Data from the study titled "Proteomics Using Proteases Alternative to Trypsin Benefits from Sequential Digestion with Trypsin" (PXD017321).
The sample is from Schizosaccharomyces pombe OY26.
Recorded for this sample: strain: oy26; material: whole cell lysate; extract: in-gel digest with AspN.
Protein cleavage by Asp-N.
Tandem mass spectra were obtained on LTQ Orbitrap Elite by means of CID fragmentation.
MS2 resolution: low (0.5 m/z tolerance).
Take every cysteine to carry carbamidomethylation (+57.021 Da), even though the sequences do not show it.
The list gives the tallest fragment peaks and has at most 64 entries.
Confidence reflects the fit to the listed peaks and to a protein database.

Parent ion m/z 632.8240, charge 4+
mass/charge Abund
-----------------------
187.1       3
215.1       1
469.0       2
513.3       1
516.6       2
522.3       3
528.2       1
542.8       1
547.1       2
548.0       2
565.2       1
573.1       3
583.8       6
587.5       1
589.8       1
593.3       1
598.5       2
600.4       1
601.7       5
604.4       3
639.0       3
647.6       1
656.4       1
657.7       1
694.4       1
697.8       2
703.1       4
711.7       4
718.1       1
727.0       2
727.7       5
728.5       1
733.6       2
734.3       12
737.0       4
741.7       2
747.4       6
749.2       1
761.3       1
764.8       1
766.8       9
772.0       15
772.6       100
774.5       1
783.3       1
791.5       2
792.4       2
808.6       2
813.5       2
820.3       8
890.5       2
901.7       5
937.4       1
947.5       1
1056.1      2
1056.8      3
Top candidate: DVDARVAYGCQQAYKMNILKKG (prob. 0.99)
Mods: only the fixed ones
Formula: C109H178N32O33S2
Theoretical neutral mass: 2527.2675 Da
Share of listed intensity explained: 15%
Bonds covered: 6 of 21
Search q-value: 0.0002
Peak annotations:
  547.1 y14^3
  548.0 y9^2
  711.7 y12^2
  772.0 y20^3
  791.5 y13^2
  820.3 y14^2
  901.7 y15^2